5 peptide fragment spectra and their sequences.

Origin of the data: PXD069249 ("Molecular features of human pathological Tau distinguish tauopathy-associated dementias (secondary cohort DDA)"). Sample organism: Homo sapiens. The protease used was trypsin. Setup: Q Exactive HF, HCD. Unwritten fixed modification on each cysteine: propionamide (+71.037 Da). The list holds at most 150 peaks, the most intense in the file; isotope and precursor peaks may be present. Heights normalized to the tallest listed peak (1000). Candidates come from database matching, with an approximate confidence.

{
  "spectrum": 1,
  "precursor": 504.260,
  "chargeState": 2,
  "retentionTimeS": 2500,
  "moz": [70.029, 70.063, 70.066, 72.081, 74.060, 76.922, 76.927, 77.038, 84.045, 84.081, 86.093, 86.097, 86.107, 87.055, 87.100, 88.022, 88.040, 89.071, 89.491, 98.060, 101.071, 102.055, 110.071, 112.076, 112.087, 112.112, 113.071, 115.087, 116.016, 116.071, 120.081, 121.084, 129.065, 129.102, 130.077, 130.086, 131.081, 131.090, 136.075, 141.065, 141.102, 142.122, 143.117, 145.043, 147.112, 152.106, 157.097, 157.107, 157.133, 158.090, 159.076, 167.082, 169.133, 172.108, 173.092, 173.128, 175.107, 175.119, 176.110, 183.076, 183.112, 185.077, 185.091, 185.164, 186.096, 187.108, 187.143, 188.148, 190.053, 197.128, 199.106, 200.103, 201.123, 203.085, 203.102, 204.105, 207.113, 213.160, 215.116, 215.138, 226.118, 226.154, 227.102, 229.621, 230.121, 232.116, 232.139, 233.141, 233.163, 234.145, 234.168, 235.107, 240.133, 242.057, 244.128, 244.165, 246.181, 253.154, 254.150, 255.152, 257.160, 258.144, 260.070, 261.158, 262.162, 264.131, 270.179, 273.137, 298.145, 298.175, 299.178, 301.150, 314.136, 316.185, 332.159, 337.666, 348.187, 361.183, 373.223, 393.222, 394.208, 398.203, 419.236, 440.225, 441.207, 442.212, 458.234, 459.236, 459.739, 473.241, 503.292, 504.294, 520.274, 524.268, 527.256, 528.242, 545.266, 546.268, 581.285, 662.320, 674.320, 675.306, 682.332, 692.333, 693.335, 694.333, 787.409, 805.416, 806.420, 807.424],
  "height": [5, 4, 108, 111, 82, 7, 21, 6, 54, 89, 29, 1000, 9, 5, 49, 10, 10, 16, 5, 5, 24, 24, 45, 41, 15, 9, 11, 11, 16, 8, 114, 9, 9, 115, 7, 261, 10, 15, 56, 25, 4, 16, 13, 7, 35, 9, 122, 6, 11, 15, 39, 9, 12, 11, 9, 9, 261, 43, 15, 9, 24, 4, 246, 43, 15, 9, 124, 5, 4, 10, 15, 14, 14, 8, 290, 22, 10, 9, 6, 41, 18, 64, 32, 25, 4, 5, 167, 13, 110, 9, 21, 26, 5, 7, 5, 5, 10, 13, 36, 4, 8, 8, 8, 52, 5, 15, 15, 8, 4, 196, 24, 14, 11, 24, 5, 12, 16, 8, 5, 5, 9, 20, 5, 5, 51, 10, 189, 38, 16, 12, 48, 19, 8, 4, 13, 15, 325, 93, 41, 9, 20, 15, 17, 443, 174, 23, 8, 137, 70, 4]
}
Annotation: 70.066 is imm(P), 74.060 is a1, 84.045 is imm(E-18), 86.097 is imm(L/I), 87.100 is imm(L/I) iso1, 102.055 is imm(E), 112.087 is imm(R-17), 120.081 is imm(F), 121.084 is imm(F) iso1, 157.107 is y1-18, 158.090 is y1-17, 175.107 is a2, 175.119 is y1, 176.110 is a2 iso1, 185.091 is b2-18, 186.096 is b2-18 iso1, 187.143 is int. TI-28, 188.148 is int. TI-28 iso1, 197.128 is int. TI-18, 199.106 is int. PE-28, 203.102 is b2, 204.105 is b2 iso1, 207.113 is int. FS-28, 215.138 is int. TI, 227.102 is int. PE, 229.621 is y4^2, 230.121 is y4^2 iso1, 232.139 is y2, 233.141 is y2 iso1, 233.163 is int. IF-28, 234.168 is int. IF-28 iso1, 235.107 is int. FS, 261.158 is int. IF, 262.162 is int. IF iso1, 264.131 is y5-18^2, 273.137 is y5^2, 298.175 is b3-18, 299.178 is b3-18 iso1, 314.136 is int. SPE, 316.185 is b3, 332.159 is int. FSP, 337.666 is y6-18^2, 348.187 is int. IFS, 361.183 is y3, 394.208 is y7-18^2, 440.225 is y4-18, 441.207 is y4-17, 442.212 is y4-17 iso1, 458.234 is y4, 459.236 is y4 iso1, 527.256 is y5-18, 528.242 is y5-17, 545.266 is y5, 546.268 is y5 iso1, 674.320 is y6-18, 675.306 is y6-17, 692.333 is y6, 693.335 is y6 iso1, 694.333 is y6 iso2, 787.409 is y7-18, 805.416 is y7, 806.420 is y7 iso1, 807.424 is y7 iso2
Leading candidate: TTIFSPEGR
Chance of being right: 0.99
Modifications: none
Formula: C44H70N12O15
Explained intensity: 73%
Cleavages seen: 7 of 8
Source protein: Proteasome subunit alpha type-4 (PSMA4, P25789)
Order not fixed by the main ion series: none

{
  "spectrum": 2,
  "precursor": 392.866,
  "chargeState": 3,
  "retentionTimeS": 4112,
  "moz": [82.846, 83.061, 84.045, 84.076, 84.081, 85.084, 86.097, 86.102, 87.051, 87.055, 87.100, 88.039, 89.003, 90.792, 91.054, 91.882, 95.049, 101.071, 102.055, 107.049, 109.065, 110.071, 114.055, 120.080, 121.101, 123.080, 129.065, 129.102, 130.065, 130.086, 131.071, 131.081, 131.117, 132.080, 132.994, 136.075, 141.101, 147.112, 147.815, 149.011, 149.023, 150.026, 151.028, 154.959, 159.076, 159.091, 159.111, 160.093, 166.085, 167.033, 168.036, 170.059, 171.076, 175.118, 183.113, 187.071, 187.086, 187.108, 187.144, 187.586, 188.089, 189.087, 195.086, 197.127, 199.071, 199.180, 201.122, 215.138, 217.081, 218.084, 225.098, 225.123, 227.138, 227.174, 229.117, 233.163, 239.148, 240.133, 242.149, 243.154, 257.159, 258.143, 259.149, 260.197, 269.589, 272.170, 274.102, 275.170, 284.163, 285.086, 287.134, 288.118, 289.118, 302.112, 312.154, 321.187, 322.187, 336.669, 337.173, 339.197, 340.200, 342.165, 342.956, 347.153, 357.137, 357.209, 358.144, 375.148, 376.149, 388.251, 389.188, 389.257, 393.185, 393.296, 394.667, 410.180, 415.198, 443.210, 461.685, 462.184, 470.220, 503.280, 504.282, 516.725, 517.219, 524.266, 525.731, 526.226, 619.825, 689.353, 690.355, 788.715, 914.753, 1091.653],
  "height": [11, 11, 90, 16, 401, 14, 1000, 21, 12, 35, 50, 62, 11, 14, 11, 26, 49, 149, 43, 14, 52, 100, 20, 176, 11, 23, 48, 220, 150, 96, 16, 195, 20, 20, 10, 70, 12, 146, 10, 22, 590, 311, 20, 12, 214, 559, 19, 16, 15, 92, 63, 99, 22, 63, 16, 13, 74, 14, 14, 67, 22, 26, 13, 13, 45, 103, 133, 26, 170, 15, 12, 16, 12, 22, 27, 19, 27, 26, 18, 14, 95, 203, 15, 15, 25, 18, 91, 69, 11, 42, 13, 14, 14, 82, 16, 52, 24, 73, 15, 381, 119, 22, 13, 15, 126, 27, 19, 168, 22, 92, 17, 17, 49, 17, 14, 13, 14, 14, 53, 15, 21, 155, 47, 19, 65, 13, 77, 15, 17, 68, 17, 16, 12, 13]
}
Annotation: 84.045 is imm(Q-17), 84.081 is imm(K-17), 85.084 is imm(K-17) iso1, 86.097 is imm(L/I), 88.039 is imm(D), 101.071 is imm(Q), 129.102 is y1-18, 130.086 is y1-17, 131.081 is a2, 147.112 is y1, 159.076 is b2, 159.091 is imm(W), 160.093 is imm(W) iso1, 187.071 is int. AD, 187.144 is int. TL-28, 189.087 is int. DT-28, 197.127 is int. TL-18, 199.071 is int. DT-18, 201.122 is int. DI-28, 215.138 is int. TL, 217.081 is int. DT, 218.084 is int. DT iso1, 229.117 is int. DI, 242.149 is int. IQ, 257.159 is y2-18, 258.143 is y2-17, 259.149 is y2-17 iso1, 274.102 is b3, 275.170 is y2, 288.118 is int. ADT, 302.112 is int. WD, 336.669 is y5-17^2, 337.173 is y5-17^2 iso1, 347.153 is a4, 357.137 is b4-18, 358.144 is b4-18 iso1, 375.148 is b4, 376.149 is b4 iso1, 388.251 is y3, 389.257 is y3 iso1, 415.198 is int. LWD, 470.220 is b5-18, 503.280 is y4, 504.282 is y4 iso1, 689.353 is y5, 690.355 is y5 iso1
Leading candidate: SADTLWDIQK
Chance of being right: 0.99
Modifications: none
Formula: C52H81N13O18
Explained intensity: 56%
Cleavages seen: 8 of 9
Source protein: L-lactate dehydrogenase B chain (LDHB, P07195)
Order not fixed by the main ion series: S1-A2

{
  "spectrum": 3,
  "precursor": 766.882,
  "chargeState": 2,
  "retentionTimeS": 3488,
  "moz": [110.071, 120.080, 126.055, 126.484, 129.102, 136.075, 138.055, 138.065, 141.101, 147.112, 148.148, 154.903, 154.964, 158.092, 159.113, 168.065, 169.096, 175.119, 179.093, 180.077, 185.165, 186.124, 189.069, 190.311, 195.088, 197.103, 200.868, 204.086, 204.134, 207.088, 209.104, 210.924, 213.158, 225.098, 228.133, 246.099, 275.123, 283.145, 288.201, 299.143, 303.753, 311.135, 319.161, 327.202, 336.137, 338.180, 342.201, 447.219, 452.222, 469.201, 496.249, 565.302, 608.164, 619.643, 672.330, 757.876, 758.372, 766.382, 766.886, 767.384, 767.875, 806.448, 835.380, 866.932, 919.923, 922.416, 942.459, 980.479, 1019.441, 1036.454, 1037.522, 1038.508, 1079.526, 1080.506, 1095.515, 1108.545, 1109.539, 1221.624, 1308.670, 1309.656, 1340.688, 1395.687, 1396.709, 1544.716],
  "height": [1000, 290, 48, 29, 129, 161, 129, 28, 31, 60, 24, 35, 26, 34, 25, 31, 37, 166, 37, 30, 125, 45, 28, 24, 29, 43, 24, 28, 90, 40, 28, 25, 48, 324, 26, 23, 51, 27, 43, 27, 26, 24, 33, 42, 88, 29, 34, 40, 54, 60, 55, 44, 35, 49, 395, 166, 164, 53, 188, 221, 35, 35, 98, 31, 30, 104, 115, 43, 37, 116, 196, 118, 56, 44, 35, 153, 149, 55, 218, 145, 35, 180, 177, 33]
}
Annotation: 110.071 is imm(H), 136.075 is imm(Y), 158.092 is y1-17, 175.119 is y1, 197.103 is a2, 207.088 is b2-18, 225.098 is b2, 228.133 is int. IN, 338.180 is y2, 452.222 is y3, 496.249 is b5, 565.302 is y4, 757.876 is parent-18^2, 758.372 is parent-18^2 iso1, 766.886 is parent^2, 767.384 is parent^2 iso1, 806.448 is y6, 980.479 is y7, 1037.522 is y8, 1108.545 is y9, 1109.539 is y9 iso1, 1221.624 is y10, 1308.670 is y11, 1395.687 is y12
Leading candidate: HSSLAGCQIINYR
Chance of being right: 0.99
Modifications: only the fixed ones
Formula: C65H105N21O20S
Explained intensity: 50%
Cleavages seen: 11 of 12
Source protein: Clathrin heavy chain 1 (CLTC, Q00610)
Order not fixed by the main ion series: Q8-I9

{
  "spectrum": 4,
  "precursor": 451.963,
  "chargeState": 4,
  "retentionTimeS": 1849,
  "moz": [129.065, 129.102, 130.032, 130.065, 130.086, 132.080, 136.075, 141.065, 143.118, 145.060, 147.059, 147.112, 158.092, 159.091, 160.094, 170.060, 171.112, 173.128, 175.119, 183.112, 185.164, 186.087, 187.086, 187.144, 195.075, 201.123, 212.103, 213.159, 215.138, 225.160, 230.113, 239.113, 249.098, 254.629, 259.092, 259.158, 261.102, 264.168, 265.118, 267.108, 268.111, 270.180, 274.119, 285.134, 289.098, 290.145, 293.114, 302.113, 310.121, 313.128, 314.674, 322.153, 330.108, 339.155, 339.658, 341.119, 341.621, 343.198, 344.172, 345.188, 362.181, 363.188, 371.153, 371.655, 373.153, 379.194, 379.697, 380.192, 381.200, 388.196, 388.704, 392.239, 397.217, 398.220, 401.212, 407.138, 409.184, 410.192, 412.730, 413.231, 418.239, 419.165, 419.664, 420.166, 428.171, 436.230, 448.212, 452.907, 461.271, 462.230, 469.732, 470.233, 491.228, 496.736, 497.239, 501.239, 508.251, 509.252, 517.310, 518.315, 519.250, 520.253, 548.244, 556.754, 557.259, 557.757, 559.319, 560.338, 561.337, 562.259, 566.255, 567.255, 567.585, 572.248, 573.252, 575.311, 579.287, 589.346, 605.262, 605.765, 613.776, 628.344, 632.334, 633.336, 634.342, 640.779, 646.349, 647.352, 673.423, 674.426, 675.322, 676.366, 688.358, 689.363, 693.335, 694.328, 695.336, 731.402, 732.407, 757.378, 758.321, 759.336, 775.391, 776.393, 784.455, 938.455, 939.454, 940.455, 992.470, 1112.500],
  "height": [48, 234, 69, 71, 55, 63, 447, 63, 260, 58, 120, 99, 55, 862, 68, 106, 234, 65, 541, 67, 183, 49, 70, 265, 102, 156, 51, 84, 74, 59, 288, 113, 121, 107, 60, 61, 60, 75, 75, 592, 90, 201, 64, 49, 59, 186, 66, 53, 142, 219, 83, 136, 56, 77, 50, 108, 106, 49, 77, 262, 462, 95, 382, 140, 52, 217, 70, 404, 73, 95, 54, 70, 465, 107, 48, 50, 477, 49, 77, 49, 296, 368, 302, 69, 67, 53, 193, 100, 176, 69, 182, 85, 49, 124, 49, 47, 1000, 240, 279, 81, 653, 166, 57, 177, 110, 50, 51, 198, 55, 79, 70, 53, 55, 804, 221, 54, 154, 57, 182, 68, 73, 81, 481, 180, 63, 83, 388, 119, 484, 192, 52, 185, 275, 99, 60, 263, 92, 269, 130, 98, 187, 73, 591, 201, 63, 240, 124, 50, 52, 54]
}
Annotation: 136.075 is imm(Y), 158.092 is y1-17, 175.119 is y1, 239.113 is a2, 249.098 is b2-18, 254.629 is b4^2, 259.158 is y4^2, 267.108 is b2, 268.111 is b2 iso1, 290.145 is y2, 314.674 is y5-18^2, 343.198 is int. VKD, 362.181 is b3-18, 379.194 is y6-18^2, 379.697 is y6-18^2 iso1, 380.192 is b3, 388.196 is y6^2, 401.212 is y3-17, 418.239 is y3, 469.732 is y7^2, 470.233 is y7^2 iso1, 491.228 is b4-17, 508.251 is b4, 509.252 is b4 iso1, 517.310 is y4, 518.315 is y4 iso1, 548.244 is y8-17^2, 556.754 is y8^2, 557.259 is y8^2 iso1, 557.757 is y8^2 iso2, 562.259 is b5-17, 579.287 is b5, 605.262 is y9-17^2, 605.765 is y9-17^2 iso1, 613.776 is y9^2, 628.344 is y5-18, 640.779 is y10-17^2, 646.349 is y5, 647.352 is y5 iso1, 675.322 is b6-18, 693.335 is b6, 757.378 is y6-18, 775.391 is y6, 776.393 is y6 iso1, 938.455 is y7, 939.454 is y7 iso1, 940.455 is y7 iso2, 1112.500 is y8
Leading candidate: HELQANCYEEVKDR
Chance of being right: 0.99
Modifications: only the fixed ones
Formula: C75H117N23O27S
Explained intensity: 37%
Cleavages seen: 12 of 13
Source protein: Cofilin-1 (CFL1, P23528)
Order not fixed by the main ion series: H1-E2

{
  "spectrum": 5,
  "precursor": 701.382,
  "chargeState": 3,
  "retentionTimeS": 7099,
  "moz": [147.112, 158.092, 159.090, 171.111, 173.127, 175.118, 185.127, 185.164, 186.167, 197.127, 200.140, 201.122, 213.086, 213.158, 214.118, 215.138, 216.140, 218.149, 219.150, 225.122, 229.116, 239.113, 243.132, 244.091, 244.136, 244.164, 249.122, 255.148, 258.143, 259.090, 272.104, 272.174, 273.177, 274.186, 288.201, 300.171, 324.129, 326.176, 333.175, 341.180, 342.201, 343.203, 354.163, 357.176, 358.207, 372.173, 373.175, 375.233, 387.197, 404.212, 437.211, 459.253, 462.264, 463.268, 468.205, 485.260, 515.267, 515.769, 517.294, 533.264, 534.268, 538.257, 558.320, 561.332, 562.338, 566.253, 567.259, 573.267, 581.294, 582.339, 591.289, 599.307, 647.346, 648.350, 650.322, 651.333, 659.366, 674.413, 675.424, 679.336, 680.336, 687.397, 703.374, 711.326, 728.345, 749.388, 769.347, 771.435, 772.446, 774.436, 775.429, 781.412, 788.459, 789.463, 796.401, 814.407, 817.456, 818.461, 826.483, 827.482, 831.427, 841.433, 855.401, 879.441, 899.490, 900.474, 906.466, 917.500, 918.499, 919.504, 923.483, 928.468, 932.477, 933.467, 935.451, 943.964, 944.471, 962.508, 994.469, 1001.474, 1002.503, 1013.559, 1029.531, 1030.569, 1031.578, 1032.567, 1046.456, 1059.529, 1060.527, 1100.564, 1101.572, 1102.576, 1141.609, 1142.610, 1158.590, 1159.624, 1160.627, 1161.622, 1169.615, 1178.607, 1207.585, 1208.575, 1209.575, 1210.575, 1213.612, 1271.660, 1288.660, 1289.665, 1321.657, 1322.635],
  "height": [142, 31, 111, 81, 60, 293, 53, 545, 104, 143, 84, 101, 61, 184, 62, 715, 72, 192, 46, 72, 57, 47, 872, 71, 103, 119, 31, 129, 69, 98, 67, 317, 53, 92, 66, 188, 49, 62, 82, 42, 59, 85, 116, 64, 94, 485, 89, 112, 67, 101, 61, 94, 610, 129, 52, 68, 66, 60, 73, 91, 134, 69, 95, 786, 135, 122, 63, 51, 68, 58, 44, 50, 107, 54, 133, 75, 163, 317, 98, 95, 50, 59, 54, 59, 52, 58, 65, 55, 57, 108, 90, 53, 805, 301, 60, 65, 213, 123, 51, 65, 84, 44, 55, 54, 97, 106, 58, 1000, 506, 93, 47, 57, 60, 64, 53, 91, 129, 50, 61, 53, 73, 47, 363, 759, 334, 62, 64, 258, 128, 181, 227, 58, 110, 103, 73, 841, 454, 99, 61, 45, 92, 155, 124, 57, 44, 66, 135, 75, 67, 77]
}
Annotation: 147.112 is y1, 244.164 is y2, 249.122 is b2, 341.180 is y3-17, 358.207 is y3, 459.253 is y4, 533.264 is b5, 558.320 is y5, 573.267 is b6-17, 659.366 is y6, 703.374 is b7, 772.446 is y7, 814.407 is b8-17, 831.427 is b8, 1002.503 is y9, 1059.529 is y10, 1060.527 is y10 iso1, 1158.590 is y11, 1271.660 is y12
Leading candidate: FTANVGIQIVGDDLTVTNPK
Chance of being right: 0.90
Modifications: none
Formula: C93H152N24O31
Explained intensity: 8%
Cleavages seen: 14 of 19
Source protein: Gamma-enolase (ENO2, P09104)
Order not fixed by the main ion series: F1-T2, A3-V5, G6-I7